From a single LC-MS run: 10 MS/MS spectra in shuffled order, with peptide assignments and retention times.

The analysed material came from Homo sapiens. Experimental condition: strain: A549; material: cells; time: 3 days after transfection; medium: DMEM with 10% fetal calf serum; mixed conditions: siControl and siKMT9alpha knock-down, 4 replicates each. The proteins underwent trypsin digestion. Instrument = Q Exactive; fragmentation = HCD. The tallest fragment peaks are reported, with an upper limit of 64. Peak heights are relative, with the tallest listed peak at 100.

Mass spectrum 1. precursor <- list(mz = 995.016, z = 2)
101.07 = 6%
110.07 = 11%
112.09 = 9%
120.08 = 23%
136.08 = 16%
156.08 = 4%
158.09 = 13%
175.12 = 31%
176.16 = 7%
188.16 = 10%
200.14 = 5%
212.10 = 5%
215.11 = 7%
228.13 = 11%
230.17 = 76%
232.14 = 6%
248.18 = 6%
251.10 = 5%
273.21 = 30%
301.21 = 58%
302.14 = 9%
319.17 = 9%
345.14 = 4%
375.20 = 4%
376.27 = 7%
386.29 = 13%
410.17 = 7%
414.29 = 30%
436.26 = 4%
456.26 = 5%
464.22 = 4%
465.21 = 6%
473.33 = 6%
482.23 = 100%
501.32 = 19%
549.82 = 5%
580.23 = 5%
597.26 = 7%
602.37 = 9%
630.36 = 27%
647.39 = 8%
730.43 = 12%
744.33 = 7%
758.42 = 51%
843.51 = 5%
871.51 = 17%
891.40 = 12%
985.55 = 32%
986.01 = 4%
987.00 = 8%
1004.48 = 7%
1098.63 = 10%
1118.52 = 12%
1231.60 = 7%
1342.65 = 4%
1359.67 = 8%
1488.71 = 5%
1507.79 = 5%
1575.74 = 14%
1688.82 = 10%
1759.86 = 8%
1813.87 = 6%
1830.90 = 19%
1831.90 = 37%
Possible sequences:
1. (+229.16)-ALSEQINIFFDYSGR	very strong
Interpreted peaks: 101.07 imm(Q), 112.09 imm(R-NH3), 120.08 imm(F), 136.08 imm(Y), 158.09 y1-NH3, 175.12 y1, 200.14 internal IN-CO, 215.11 y2-NH3, 228.13 internal IN, 230.17 intact tag, 232.14 y2, 251.10 internal YS, 273.21 a1, 301.21 b1, 302.14 y3-NH3, 319.17 y3, 345.14 internal SEQ, 375.20 internal NIF, 386.29 a2, 410.17 internal FFD, 414.29 b2, 464.22 y4-H2O, 465.21 y4-NH3, 473.33 a3, 482.23 y4, 501.32 b3, 580.23 y5-NH3, 597.26 y5, 602.37 a4, 630.36 b4, 730.43 a5, 744.33 y6, 758.42 b5, 843.51 a6, 871.51 b6, 891.40 y7, 985.55 b7, 986.01 precursor-H2O++, 1004.48 y8, 1098.63 b8, 1118.52 y9, 1231.60 y10, 1342.65 y11-NH3, 1359.67 y11, 1488.71 y12, 1507.79 b11, 1575.74 y13, 1688.82 y14
RT: 67.9 min

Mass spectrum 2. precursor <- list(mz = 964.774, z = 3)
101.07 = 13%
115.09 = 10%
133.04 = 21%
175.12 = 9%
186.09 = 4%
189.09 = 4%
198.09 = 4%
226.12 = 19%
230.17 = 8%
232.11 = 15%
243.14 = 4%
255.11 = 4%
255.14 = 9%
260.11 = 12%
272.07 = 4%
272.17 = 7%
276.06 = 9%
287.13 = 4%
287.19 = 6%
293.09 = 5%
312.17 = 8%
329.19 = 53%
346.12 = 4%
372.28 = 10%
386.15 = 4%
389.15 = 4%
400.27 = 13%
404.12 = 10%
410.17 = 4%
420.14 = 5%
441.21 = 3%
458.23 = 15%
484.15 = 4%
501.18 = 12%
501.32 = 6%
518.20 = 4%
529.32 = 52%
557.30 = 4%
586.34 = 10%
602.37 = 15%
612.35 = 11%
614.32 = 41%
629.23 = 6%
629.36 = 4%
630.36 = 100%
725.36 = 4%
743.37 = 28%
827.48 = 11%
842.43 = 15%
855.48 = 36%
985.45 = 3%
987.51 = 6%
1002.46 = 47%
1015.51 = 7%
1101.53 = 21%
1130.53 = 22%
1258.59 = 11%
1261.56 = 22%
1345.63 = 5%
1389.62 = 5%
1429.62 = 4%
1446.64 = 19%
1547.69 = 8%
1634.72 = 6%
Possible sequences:
1. (+229.16)-GIETPQC(+57.02)DQSTGQC(+57.02)VC(+57.02)VEGVEGPR	very strong
Interpreted peaks: 101.07 imm(Q), 133.04 imm(C(cam)), 175.12 y1, 186.09 internal GQ, 189.09 internal ST, 226.12 internal PQ, 230.17 intact tag, 232.11 internal C(+57.02)V-CO, 255.14 y2-NH3, 260.11 internal C(+57.02)V, 272.17 y2, 276.06 internal C(+57.02)D, 287.13 internal TGQ, 287.19 b1, 312.17 y3-NH3, 329.19 y3, 346.12 internal GQC(+57.02), 372.28 a2, 386.15 internal PQC(+57.02), 389.15 internal C(+57.02)VE, 400.27 b2, 404.12 internal QC(+57.02)D, 420.14 internal C(+57.02)VC(+57.02), 441.21 y4-NH3, 458.23 y4, 501.18 internal PQC(+57.02)D, 501.32 a3, 529.32 b3, 557.30 y5, 602.37 a4, 612.35 b4-H2O, 614.32 y6, 629.23 internal PQC(+57.02)DQ, 630.36 b4, 725.36 y7-H2O, 743.37 y7, 827.48 a6, 842.43 y8, 855.48 b6, 987.51 a7, 1002.46 y9, 1015.51 b7, 1101.53 y10, 1130.53 b8, 1258.59 b9, 1261.56 y11, 1345.63 b10, 1389.62 y12, 1446.64 y13, 1547.69 y14, 1634.72 y15
RT: 41.2 min

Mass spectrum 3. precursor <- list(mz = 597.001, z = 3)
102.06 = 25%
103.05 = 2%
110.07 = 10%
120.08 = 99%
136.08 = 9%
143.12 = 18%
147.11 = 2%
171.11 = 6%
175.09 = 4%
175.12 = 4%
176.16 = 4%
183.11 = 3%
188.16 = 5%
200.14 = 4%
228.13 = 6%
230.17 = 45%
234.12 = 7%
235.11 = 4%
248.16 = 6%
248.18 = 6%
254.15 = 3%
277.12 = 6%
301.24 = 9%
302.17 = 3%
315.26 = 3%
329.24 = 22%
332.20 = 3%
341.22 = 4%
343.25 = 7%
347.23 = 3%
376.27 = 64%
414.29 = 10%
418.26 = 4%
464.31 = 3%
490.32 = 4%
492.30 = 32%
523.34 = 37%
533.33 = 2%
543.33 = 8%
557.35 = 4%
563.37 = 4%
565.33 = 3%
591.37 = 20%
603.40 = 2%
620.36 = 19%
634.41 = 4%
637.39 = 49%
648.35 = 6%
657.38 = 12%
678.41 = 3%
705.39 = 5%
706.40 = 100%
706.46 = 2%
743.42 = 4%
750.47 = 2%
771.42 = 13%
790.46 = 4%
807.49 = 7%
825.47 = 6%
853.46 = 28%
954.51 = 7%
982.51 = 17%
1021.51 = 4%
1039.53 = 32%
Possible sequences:
1. (+229.16)-VYVDFEGINFK(+229.16)	very strong
Interpreted peaks: 102.06 imm(E), 120.08 imm(F), 136.08 imm(Y), 143.12 internal GI-CO, 171.11 internal GI, 200.14 internal IN-CO, 228.13 internal IN, 230.17 intact tag, 277.12 internal FE, 301.24 a1, 329.24 b1, 376.27 y1, 464.31 a2, 492.30 b2, 523.34 y2, 563.37 a3, 591.37 b3, 620.36 y3-NH3, 637.39 y3, 706.40 b4, 750.47 y4, 790.46 y5-NH3, 807.49 y5, 825.47 a5, 853.46 b5, 954.51 a6, 982.51 b6, 1021.51 b7-H2O, 1039.53 b7
RT: 65.7 min

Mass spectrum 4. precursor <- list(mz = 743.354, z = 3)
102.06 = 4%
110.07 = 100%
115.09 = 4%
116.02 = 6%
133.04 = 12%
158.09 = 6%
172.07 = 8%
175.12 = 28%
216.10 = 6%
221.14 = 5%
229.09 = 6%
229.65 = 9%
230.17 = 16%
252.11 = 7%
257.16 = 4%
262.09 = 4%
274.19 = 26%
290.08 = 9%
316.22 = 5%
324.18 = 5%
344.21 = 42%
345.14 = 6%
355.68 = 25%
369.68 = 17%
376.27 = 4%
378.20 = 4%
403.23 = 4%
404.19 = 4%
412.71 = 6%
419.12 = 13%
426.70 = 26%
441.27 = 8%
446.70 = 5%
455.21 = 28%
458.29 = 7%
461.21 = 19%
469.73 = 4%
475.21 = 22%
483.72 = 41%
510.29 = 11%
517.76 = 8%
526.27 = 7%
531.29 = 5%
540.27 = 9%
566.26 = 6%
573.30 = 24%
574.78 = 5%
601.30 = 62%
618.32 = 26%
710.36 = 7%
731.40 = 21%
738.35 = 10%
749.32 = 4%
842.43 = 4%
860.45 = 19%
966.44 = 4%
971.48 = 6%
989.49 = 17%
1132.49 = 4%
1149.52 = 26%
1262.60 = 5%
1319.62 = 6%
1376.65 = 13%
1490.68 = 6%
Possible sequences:
1. (+229.16)-NPC(+57.02)HNGGLC(+57.02)EEISQEVR	very strong
Interpreted peaks: 102.06 imm(E), 110.07 imm(H), 133.04 imm(C(cam)), 158.09 y1-NH3, 172.07 internal NG, 175.12 y1, 216.10 internal SQ, 229.09 internal NGG, 230.17 intact tag, 252.11 internal HN, 257.16 y2-NH3, 262.09 internal C(+57.02)E-CO, 274.19 y2, 290.08 internal C(+57.02)E, 316.22 a1, 344.21 b1, 345.14 internal SQE, 369.68 b4++, 403.23 y3, 419.12 internal C(+57.02)EE, 426.70 b5++, 441.27 b2, 446.70 b6-NH3++, 455.21 b6++, 475.21 b7-NH3++, 483.72 b7++, 531.29 y4, 540.27 b8++, 566.26 y9-H2O++, 573.30 a3, 601.30 b3, 618.32 y5, 710.36 a4, 731.40 y6, 738.35 b4, 749.32 b11++, 842.43 y7-H2O, 860.45 y7, 966.44 b7, 971.48 y8-H2O, 989.49 y8, 1132.49 y9-NH3, 1149.52 y9, 1262.60 y10, 1319.62 y11, 1376.65 y12, 1490.68 y13
RT: 33.9 min

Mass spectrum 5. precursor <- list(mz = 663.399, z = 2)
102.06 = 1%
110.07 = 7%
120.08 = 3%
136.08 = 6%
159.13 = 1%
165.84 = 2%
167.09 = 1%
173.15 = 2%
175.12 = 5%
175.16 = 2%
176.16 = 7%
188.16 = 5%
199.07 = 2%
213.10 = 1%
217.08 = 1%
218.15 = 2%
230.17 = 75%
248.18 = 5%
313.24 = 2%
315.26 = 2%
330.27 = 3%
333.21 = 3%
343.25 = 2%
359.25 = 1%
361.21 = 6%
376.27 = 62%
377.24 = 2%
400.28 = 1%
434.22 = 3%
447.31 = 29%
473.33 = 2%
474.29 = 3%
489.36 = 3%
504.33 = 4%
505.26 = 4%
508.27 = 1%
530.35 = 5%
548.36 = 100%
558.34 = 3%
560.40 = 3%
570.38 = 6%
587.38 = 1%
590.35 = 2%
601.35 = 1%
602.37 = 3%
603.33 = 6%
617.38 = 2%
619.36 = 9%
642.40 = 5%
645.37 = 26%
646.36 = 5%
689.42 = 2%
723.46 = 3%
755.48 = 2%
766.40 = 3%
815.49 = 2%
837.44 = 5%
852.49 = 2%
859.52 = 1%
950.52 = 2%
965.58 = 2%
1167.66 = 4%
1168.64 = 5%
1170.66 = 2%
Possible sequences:
1. (+229.16)-MLEYALK(+229.16)	very strong
Interpreted peaks: 102.06 imm(E), 136.08 imm(Y), 230.17 intact tag, 333.21 a1, 359.25 y1-NH3, 361.21 b1, 376.27 y1, 474.29 b2, 489.36 y2, 560.40 y3, 603.33 b3, 723.46 y4, 766.40 b4, 837.44 b5, 852.49 y5, 950.52 b6, 965.58 y6
RT: 52.3 min

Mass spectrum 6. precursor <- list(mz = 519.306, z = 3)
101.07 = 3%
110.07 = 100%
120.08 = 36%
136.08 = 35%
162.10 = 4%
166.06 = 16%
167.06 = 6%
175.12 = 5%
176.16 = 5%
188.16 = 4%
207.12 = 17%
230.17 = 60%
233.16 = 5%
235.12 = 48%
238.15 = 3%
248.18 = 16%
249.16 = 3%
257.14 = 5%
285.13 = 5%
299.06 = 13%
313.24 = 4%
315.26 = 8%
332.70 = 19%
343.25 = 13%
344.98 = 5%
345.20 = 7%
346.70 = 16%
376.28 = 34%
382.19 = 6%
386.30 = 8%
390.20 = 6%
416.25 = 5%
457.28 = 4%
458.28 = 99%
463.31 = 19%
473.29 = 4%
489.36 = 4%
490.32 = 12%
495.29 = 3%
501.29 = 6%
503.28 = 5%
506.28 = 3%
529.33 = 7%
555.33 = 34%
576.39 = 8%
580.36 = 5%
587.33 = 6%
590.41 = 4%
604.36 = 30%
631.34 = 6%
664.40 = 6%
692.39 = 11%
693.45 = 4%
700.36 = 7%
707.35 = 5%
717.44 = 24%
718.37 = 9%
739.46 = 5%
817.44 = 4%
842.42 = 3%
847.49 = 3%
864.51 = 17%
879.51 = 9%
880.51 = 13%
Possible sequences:
1. (+229.16)-LDPHFLNNK(+229.16)	very strong
Interpreted peaks: 110.07 imm(H), 120.08 imm(F), 207.12 internal PH-CO, 230.17 intact tag, 235.12 internal PH, 257.14 internal HF-CO, 285.13 internal HF, 315.26 a1, 343.25 b1, 346.70 b4++, 376.28 y1, 382.19 internal PHF, 458.28 b2, 473.29 y2-NH3, 490.32 y2, 501.29 y6++, 555.33 b3, 587.33 y3-NH3, 604.36 y3, 664.40 a4, 692.39 b4, 717.44 y4, 847.49 y5-NH3, 864.51 y5
RT: 43.6 min

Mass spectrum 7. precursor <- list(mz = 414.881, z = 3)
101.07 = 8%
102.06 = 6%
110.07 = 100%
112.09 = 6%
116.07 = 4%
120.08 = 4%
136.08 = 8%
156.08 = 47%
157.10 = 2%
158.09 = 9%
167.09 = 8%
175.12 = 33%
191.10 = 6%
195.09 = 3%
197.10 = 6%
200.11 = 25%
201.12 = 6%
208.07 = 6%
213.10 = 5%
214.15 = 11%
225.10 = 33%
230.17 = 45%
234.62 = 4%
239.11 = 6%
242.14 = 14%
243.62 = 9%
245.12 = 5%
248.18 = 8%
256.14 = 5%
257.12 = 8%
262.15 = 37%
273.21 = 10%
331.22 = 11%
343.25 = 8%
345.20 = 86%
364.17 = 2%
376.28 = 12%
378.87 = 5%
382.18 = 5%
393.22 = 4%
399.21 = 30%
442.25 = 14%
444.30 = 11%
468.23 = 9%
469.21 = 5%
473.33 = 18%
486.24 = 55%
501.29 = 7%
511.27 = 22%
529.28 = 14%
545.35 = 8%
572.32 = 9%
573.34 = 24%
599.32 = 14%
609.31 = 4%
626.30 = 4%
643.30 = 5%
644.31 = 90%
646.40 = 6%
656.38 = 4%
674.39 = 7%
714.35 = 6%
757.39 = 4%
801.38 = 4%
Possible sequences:
1. (+229.16)-DPSDLSHSR	very strong
Interpreted peaks: 110.07 imm(H), 112.09 imm(R-NH3), 158.09 y1-NH3, 175.12 y1, 191.10 y3-H2O++, 197.10 internal SH-CO, 200.11 y3++, 201.12 internal LS, 225.10 internal SH, 230.17 intact tag, 234.62 y4-H2O++, 243.62 y4++, 245.12 y2-NH3, 262.15 y2, 345.20 b1, 382.18 y3-NH3, 399.21 y3, 442.25 b2, 468.23 y4-H2O, 469.21 y4-NH3, 486.24 y4, 501.29 a3, 511.27 b3-H2O, 529.28 b3, 599.32 y5, 626.30 b4-H2O, 644.31 b4, 714.35 y6, 757.39 b5, 801.38 y7
RT: 16.1 min

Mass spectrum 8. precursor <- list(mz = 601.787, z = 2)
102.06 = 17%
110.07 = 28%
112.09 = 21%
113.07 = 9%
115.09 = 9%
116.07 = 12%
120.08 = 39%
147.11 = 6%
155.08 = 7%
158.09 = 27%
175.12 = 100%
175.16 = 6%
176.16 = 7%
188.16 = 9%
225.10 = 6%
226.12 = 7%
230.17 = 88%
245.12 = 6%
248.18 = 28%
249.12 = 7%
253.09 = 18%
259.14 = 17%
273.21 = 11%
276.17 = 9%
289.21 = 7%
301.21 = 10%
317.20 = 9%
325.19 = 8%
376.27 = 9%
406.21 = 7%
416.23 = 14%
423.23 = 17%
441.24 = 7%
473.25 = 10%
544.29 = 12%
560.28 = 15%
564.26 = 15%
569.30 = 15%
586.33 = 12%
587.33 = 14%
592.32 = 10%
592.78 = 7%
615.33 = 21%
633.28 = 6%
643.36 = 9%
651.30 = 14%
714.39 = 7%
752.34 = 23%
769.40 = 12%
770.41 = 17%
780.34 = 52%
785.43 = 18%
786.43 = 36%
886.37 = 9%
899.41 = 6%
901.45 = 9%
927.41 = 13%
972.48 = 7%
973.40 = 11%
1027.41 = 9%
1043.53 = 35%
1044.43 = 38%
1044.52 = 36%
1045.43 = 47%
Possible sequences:
1. (+229.16)-SSC(+57.02)SEFTR	very strong
Interpreted peaks: 102.06 imm(E), 112.09 imm(R-NH3), 120.08 imm(F), 158.09 y1-NH3, 175.12 y1, 230.17 intact tag, 259.14 y2-NH3, 276.17 y2, 289.21 a1, 317.20 b1, 406.21 y3-NH3, 423.23 y3, 564.26 b3, 592.78 precursor-H2O++, 633.28 b4-H2O, 651.30 b4, 752.34 a5, 780.34 b5, 886.37 y7, 899.41 a6, 927.41 b6
Apparently also in the isolation window: (+229.16)-ADGAAPGVASR [z=2] - 416.23 b2, 473.25 b3, 544.29 b4, 586.33 y6, 615.33 b5, 769.40 b7, 785.43 y9
RT: 17.8 min

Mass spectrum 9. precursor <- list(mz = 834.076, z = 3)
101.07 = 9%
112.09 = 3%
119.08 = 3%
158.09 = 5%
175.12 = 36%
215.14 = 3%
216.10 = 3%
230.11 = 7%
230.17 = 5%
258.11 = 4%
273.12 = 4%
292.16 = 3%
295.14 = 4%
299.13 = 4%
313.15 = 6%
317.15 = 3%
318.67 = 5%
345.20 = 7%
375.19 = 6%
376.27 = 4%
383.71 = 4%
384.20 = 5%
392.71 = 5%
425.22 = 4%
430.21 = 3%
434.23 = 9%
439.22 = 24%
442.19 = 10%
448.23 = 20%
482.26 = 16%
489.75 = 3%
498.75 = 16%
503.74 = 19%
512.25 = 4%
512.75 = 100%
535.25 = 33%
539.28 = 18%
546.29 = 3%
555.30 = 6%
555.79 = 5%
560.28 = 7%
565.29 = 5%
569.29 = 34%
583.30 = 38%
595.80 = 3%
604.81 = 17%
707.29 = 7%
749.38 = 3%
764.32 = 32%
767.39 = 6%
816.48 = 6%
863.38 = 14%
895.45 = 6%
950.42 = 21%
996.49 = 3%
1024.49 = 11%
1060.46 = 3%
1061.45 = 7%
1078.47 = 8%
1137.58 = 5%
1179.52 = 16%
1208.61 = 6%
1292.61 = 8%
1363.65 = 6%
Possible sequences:
1. (+229.16)-DHTPSQELALTQSVGGDSSADR	very strong
Interpreted peaks: 101.07 imm(Q), 112.09 imm(R-NH3), 158.09 y1-NH3, 175.12 y1, 215.14 internal LT, 216.10 y4-NH3++, 230.11 internal TQ, 230.17 intact tag, 258.11 internal QE, 273.12 y2-NH3, 292.16 b3++, 295.14 internal PSQ-H2O, 299.13 internal TQS-H2O, 313.15 internal PSQ, 317.15 internal TQS, 345.20 b1, 375.19 b5-H2O++, 384.20 b5++, 439.22 b6-H2O++, 442.19 internal PSQE, 448.23 b6++, 482.26 b2, 503.74 b7-H2O++, 512.75 b7++, 535.25 y5, 560.28 b8-H2O++, 565.29 b3-H2O, 569.29 b8++, 583.30 b3, 595.80 b9-H2O++, 604.81 b9++, 707.29 y7, 749.38 b5-H2O, 764.32 y8, 767.39 b5, 863.38 y9, 895.45 b6, 950.42 y10, 996.49 a7, 1024.49 b7, 1060.46 y11-H2O, 1061.45 y11-NH3, 1078.47 y11, 1137.58 b8, 1179.52 y12, 1208.61 b9, 1292.61 y13, 1363.65 y14
RT: 35.3 min

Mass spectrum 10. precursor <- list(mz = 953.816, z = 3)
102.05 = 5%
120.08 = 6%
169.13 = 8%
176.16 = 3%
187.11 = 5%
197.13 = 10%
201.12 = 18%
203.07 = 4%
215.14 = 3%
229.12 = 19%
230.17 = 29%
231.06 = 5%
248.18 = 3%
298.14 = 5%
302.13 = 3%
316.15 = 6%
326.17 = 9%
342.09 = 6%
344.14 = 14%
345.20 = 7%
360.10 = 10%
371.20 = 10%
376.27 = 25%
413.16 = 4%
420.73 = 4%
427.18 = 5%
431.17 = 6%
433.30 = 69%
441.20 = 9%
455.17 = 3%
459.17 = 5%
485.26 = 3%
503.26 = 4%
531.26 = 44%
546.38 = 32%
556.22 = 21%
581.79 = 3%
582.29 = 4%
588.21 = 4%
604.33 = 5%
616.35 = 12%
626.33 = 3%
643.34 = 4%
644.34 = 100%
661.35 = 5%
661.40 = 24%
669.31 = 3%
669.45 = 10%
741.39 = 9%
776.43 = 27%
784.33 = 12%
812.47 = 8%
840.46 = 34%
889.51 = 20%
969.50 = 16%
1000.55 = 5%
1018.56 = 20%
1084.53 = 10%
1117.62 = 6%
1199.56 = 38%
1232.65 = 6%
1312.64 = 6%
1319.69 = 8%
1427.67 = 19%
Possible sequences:
1. (+229.16)-DGELPVEDDIDLSDVELDDLGK(+229.16)	very strong
Interpreted peaks: 102.05 imm(E), 169.13 internal PV-CO, 197.13 internal PV, 201.12 internal LS, 203.07 internal SD, 229.12 internal VE, 230.17 intact tag, 231.06 internal DD, 298.14 internal DLS-H2O, 302.13 internal SDV, 316.15 internal DLS, 326.17 internal PVE, 342.09 internal EDD-H2O, 344.14 internal VED, 345.20 b1, 360.10 internal EDD, 376.27 y1, 431.17 internal DLSD, 433.30 y2, 441.20 internal PVED, 459.17 internal VEDD, 503.26 a3, 531.26 b3, 546.38 y3, 556.22 internal PVEDD, 616.35 a4, 626.33 b4-H2O, 644.34 b4, 661.40 y4, 669.31 internal PVEDDI, 741.39 b5, 776.43 y5, 812.47 a6, 840.46 b6, 889.51 y6, 969.50 b7, 1000.55 y7-H2O, 1018.56 y7, 1084.53 b8, 1117.62 y8, 1199.56 b9, 1232.65 y9, 1312.64 b10, 1319.69 y10, 1427.67 b11
RT: 68.0 min